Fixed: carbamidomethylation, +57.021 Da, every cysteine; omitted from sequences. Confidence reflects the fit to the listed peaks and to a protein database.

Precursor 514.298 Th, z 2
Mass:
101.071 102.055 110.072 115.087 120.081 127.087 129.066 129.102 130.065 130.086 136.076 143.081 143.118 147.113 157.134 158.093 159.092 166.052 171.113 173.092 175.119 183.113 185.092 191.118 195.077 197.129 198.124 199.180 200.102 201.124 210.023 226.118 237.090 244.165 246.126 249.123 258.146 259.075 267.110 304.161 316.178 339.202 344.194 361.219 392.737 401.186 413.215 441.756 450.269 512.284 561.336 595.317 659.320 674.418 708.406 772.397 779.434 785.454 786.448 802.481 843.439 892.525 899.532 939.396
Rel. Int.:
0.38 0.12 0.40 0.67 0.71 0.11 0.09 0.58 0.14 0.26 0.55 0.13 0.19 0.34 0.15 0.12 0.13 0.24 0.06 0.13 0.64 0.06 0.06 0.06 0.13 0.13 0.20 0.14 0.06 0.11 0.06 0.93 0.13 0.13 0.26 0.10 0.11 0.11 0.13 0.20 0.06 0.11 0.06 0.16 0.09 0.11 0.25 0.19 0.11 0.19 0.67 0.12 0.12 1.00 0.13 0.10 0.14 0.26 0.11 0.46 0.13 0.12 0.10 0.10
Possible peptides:
1. GAPQLSISVR, high, 99%
Mods: none
Formula: C44H78N14O14
Theoretical neutral mass: 1026.5822 Da
Protein: Uncharacterized protein (PHATRDRAFT_49286, B7GA37)
Protein's organism: Phaeodactylum tricornutum
Neutral mass: 1026.581 Da
Specificity: one end was not made by the enzyme
Stretches of unproven order: G1-A2, S6-I7, S8-V9
Peak labels: 101.071 a2+, 129.066 b2+, 158.093 y1-NH3+, 175.119 y1+, 198.124 a3+, 226.118 b3+, 339.202 internal-PQL, 344.194 y3-NH3+, 361.219 y3+, 392.737 y7-H2O++, 441.756 y8-NH3++, 450.269 y8++, 561.336 y5+, 674.418 y6+, 785.454 y7-NH3+, 802.481 y7+, 899.532 y8+

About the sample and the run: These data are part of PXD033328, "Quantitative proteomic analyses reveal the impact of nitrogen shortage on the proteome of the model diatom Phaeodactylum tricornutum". The origin of the sample is Phaeodactylum tricornutum. Proteins were subjected to digestion with trypsin. Acquired on Q Exactive HF with HCD.